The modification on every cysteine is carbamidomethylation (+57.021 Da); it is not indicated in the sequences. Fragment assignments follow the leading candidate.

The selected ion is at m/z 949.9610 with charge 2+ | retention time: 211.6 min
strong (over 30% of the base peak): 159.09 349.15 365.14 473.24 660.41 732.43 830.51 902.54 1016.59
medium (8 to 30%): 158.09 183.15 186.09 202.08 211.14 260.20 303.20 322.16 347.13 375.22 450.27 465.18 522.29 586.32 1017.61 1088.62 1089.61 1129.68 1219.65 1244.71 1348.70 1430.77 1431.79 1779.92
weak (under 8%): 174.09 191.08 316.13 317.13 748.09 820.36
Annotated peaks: y2 +IK (260.20), y3 +D (375.22), y4 +F (522.29), y6 +PL (732.43), y8 +GL (902.54), y9 +W (1088.62), y10 +M (1219.65), y11 +E (1348.70), b2 +NS (202.08), b3 +Y (365.14), b3-H2O (347.13), a2 (174.09), int. LP-CO (183.15), int. LP (211.14), int. WE (316.13), int. PLFD (473.24), int. PLFDI (586.32), immonium W (159.09)
Potential peptides:
  NSYWEMWGLPLFDIK (confidence 0.99)
Mods: none
Elemental formula: C92H127N19O23S
Calculated mass: 1897.9073 Da
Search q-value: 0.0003
Stretches of unproven order: N1-S2, G8-L9, P10-L11, I14-K15

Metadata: Experimental condition: organism: marine phytoplankton community (marine metagenome); material: seawater particulate biomass on GFF filter; setting: coastal Antarctic surface ocean, shipboard incubation; treatment: unamended control. The protein sample was treated with trypsin for digestion. The peptides were measured on Orbitrap Fusion.